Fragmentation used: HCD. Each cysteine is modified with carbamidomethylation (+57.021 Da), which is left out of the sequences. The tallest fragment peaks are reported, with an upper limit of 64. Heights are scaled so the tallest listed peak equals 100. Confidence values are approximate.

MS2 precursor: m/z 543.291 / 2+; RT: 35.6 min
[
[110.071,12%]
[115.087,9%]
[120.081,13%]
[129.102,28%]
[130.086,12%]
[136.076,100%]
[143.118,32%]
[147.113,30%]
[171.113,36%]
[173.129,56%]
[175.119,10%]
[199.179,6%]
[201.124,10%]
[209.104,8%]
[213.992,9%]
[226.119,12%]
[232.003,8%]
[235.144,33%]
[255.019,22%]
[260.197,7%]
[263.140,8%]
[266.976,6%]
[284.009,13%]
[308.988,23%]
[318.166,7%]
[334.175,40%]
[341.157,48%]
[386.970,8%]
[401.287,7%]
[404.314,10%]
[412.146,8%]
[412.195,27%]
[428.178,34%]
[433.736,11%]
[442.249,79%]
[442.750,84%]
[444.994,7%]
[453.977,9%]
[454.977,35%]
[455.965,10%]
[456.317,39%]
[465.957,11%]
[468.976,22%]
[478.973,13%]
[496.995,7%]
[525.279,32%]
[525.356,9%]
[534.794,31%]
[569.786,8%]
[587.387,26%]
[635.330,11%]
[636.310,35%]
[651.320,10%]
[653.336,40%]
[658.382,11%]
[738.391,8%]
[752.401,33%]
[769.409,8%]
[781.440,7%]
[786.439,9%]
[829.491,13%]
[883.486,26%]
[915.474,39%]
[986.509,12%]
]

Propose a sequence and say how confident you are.
VAYVQLAHGQ
Conf.: 99%

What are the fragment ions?
Imm-H = 110.071, Imm-Y = 136.076, a2 = 143.118, b2 = 171.113, y5^2 = 263.140, b3 = 334.175, y3 = 341.157, y4 = 412.195, y5 = 525.279, y6-17 = 636.310, y6 = 653.336, y7 = 752.401, y8 = 915.474, y9 = 986.509

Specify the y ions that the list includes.
y3, y4, y5, y6, y7, y8 and y9.

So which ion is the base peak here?
It is Imm-Y at m/z 136.076: the immonium ion of tyrosine.

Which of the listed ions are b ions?
b2 and b3.